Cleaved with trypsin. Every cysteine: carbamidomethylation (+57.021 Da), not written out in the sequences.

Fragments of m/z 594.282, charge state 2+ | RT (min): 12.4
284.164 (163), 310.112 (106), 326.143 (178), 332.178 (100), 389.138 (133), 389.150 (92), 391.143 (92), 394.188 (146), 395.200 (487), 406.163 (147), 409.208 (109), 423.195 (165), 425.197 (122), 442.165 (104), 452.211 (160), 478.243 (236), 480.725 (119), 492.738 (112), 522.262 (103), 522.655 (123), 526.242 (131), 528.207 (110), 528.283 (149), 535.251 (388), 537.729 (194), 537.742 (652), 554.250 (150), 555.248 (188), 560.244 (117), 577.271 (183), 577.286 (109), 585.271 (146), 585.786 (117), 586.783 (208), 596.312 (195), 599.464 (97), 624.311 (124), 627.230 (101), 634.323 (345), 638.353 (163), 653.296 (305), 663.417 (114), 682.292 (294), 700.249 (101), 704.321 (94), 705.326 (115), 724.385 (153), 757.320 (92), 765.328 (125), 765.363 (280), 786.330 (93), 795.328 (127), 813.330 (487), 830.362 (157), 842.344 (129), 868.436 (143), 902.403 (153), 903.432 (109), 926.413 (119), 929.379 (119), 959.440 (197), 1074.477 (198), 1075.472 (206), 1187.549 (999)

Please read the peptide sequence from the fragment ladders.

The precursor has m/z 594.282 and charge 2+, which gives a neutral mass of 1186.549 Da.

y series (read from the C-terminus; start 19.018, water plus a proton):
y 535.251: +516.233 = an unresolved gap
y 634.323: +99.072 = V
y 765.363: +131.040 = M
y 959.440: +194.077 = maybe G + H; order not shown
y 1074.477: +115.037 = D
How far from the last y ion to MH+? 113.08 = L/I

The b ladder begins at 1.007 (a proton) and is read from the N-terminus:
b 423.195: +422.188 = an unresolved gap
b 554.250: +131.055 = M
b 813.330: +259.080 = maybe C(+57.02) + V, or M + Q; order not shown
b 926.413: +113.083 = L/I
The last b ion falls 243.13 short of MH+ minus water, which corresponds to maybe D + K, or R + S; order not shown

Across the two ladders, b 813.330 to the complement of y 535.251: 160.02 = C(+57.02)

Combined: LD<gap 194.077>MVCL<gap 243.13>. These steps give only the mass of each gap. L stands for leucine or isoleucine, which have the same mass.

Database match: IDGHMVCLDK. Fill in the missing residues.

The gap of 194.077 is GH, calculated 194.080.
The gap of 243.13 is DK, calculated 243.122.
Total: 1186.547 Da calculated, 1186.549 Da from the precursor.

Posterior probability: 99%
Matched peaks: 310.11 is internal DGH | 389.15 is internal CLD | 391.14 is internal MVC | 395.20 is a4 | 423.20 is b4 | 425.20 is internal GHMV | 526.24 is a5 | 528.21 is internal HMVC | 535.25 is y4 | 537.74 is y9 2+ | 554.25 is b5 | 585.27 is precursor-H2O 2+ | 634.32 is y5 | 653.30 is b6 | 765.36 is y6 | 795.33 is b7-H2O | 813.33 is b7 | 926.41 is b8 | 959.44 is y8 | 1074.48 is y9 | 1075.47 is y9 iso1 | 1187.55 is precursor